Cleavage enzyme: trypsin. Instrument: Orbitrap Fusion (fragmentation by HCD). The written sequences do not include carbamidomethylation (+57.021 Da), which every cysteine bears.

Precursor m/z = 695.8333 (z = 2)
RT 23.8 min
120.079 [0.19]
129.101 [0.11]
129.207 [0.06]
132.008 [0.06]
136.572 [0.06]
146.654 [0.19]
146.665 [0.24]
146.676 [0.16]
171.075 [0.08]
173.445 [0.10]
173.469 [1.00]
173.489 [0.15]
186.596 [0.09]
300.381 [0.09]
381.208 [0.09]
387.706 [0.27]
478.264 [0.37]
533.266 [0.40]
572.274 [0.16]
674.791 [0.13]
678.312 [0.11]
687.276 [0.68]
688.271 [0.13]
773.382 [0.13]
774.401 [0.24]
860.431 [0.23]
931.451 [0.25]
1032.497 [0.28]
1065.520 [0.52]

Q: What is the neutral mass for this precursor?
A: First m/z − 1.00728, then × 2: 1389.652 Da.

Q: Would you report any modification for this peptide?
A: None to report.

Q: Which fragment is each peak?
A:
- F immonium, 120.079
- y1-H2O, 129.101
- y3, 381.208
- y4, 478.264
- y11-NH3++, 572.274
- y7, 773.382
- y9, 931.451
- y10, 1032.497

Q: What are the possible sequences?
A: ETQTASGTHPSFK
ID confidence: 99%
Alternative assignments: none